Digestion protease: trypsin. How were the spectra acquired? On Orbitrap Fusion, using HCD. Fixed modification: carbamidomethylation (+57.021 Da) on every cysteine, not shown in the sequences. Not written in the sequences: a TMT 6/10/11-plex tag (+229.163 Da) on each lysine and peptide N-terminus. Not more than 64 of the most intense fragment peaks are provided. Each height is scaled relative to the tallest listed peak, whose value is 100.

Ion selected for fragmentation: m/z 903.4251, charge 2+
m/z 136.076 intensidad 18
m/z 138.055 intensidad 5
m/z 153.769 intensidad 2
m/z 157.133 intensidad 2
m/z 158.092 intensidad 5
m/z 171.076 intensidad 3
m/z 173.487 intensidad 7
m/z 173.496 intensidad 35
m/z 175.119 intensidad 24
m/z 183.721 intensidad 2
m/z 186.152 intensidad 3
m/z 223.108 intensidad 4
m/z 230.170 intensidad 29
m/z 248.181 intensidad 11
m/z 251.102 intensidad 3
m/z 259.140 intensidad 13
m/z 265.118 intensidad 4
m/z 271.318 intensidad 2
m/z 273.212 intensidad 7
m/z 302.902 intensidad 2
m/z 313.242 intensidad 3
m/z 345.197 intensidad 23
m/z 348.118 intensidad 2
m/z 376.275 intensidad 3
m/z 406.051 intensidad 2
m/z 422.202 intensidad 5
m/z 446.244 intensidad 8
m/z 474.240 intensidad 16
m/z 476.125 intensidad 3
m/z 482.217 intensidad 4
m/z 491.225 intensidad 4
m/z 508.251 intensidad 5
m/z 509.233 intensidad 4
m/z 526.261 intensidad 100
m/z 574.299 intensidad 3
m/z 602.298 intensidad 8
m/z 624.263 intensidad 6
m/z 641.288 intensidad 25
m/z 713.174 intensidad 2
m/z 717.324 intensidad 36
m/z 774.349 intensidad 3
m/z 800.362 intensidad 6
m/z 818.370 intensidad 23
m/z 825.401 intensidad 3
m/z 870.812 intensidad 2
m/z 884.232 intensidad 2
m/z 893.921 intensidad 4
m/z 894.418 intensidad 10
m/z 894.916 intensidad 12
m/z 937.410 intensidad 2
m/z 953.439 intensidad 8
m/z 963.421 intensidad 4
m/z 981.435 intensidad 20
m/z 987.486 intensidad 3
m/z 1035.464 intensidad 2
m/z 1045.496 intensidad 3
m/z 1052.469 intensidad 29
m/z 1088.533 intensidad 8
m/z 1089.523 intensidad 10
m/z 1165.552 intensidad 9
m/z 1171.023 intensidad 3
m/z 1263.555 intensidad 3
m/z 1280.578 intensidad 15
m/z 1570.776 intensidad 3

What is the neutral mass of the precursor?
The m/z less the proton mass (1.00728), all multiplied by 2, is 1804.836 Da.

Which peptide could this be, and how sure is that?
DEQDTYAIN(deam)SYTR [0.99]

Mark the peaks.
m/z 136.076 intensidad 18 Imm-Y
m/z 138.055 intensidad 5 n/a
m/z 153.769 intensidad 2 n/a
m/z 157.133 intensidad 2 n/a
m/z 158.092 intensidad 5 y1-NH3+
m/z 171.076 intensidad 3 n/a
m/z 173.487 intensidad 7 n/a
m/z 173.496 intensidad 35 n/a
m/z 175.119 intensidad 24 y1+
m/z 183.721 intensidad 2 n/a
m/z 186.152 intensidad 3 n/a
m/z 223.108 intensidad 4 int(SY-CO)
m/z 230.170 intensidad 29 cleaved tag
m/z 248.181 intensidad 11 n/a
m/z 251.102 intensidad 3 int(SY)
m/z 259.140 intensidad 13 y2-NH3+
m/z 265.118 intensidad 4 int(TY)
m/z 271.318 intensidad 2 n/a
m/z 273.212 intensidad 7 n/a
m/z 302.902 intensidad 2 n/a
m/z 313.242 intensidad 3 n/a
m/z 345.197 intensidad 23 b1+
m/z 348.118 intensidad 2 n/a
m/z 376.275 intensidad 3 n/a
m/z 406.051 intensidad 2 n/a
m/z 422.202 intensidad 5 y3-NH3+
m/z 446.244 intensidad 8 a2+
m/z 474.240 intensidad 16 b2+
m/z 476.125 intensidad 3 n/a
m/z 482.217 intensidad 4 n/a
m/z 491.225 intensidad 4 n/a
m/z 508.251 intensidad 5 y4-H2O+
m/z 509.233 intensidad 4 y4-NH3+
m/z 526.261 intensidad 100 y4+
m/z 574.299 intensidad 3 a3+
m/z 602.298 intensidad 8 b3+
m/z 624.263 intensidad 6 y5-NH3+
m/z 641.288 intensidad 25 y5+
m/z 713.174 intensidad 2 n/a
m/z 717.324 intensidad 36 b4+
m/z 774.349 intensidad 3 n/a
m/z 800.362 intensidad 6 b5-H2O+
m/z 818.370 intensidad 23 b5+
m/z 825.401 intensidad 3 y7+
m/z 870.812 intensidad 2 n/a
m/z 884.232 intensidad 2 n/a
m/z 893.921 intensidad 4 n/a
m/z 894.418 intensidad 10 p-H2O++
m/z 894.916 intensidad 12 p-NH3++
m/z 937.410 intensidad 2 n/a
m/z 953.439 intensidad 8 a6+
m/z 963.421 intensidad 4 b6-H2O+
m/z 981.435 intensidad 20 b6+
m/z 987.486 intensidad 3 n/a
m/z 1035.464 intensidad 2 n/a
m/z 1045.496 intensidad 3 n/a
m/z 1052.469 intensidad 29 b7+
m/z 1088.533 intensidad 8 n/a
m/z 1089.523 intensidad 10 y9+
m/z 1165.552 intensidad 9 b8+
m/z 1171.023 intensidad 3 n/a
m/z 1263.555 intensidad 3 b9-NH3+
m/z 1280.578 intensidad 15 b9+
m/z 1570.776 intensidad 3 n/a

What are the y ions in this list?
y1, y4, y5, y7 and y9.

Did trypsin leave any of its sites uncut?
No missed cleavages.

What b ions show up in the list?
b1, b2, b3, b4, b5, b6, b7, b8 and b9.

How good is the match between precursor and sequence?
Against the calculated m/z of 903.4232, the error is +2.1 ppm.